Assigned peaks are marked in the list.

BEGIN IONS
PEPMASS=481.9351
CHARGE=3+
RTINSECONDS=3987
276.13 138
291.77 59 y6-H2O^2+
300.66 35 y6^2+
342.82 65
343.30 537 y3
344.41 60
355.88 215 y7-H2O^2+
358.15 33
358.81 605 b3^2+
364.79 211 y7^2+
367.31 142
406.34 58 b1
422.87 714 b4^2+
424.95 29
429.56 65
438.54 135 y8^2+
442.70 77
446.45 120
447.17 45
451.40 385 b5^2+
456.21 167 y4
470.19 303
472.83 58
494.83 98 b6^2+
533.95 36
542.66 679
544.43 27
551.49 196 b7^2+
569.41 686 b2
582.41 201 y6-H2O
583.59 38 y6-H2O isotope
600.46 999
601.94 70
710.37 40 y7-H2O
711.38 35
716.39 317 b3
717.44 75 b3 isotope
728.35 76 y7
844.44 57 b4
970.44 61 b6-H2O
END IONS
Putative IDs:
* [TMTpro]-TYFQGSLPAR (prob. 0.99)
PTMs: a TMTpro tag on the N-terminus; Formula: C60[13C]7H103N15[15N]2O18; Monoisotopic mass: 1442.7843 Da; Mass error: -0.5 ppm; Backbone bonds with an ion: 7 of 9; From protein: 2-iminobutanoate/2-iminopropanoate deaminase (Rida, P52760); Location: 98-107; Taxon: Mus musculus

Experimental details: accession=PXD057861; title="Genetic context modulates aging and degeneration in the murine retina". Organism: Mus musculus. Conditions of this sample: material: retina; mixed conditions: nine mouse strains at 4, 12 and 18 months, both sexes, plus pooled carrier channel. Enzyme used for proteolysis: trypsin. Recorded with CID fragmentation (instrument: Orbitrap Eclipse). Expect fragment mass errors of up to 0.5 m/z.